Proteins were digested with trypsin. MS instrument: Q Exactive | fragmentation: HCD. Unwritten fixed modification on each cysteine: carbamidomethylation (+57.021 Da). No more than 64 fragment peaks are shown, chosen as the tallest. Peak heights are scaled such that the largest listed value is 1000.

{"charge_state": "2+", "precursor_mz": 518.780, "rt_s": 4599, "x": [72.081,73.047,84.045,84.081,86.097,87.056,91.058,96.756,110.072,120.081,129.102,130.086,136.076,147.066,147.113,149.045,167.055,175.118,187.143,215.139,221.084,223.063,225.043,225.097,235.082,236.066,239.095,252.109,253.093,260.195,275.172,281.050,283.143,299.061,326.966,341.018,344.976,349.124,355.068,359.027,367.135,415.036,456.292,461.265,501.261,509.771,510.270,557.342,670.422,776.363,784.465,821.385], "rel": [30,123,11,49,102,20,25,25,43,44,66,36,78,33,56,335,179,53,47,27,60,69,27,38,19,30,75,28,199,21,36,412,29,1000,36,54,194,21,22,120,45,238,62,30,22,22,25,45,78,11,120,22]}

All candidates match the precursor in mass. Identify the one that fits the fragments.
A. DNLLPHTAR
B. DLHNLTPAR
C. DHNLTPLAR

Option: C; peptide: DHNLTPLAR. In terms of matched b and y ions, the counts are 2 for A, 3 for B and 8 for C.

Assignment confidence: 99%
Fragment matches:
y1 175.118
y4 456.292
y5 557.342
y6 670.422
y7 784.465
y8²⁺ 461.265
b2 253.093
b3 367.135
b2-H2O 235.082
b3-H2O 349.124
a2 225.097
precursor-H2O²⁺ 509.771
precursor-NH3²⁺ 510.270
imm. L/I 86.097
imm. N 87.056
imm. H 110.072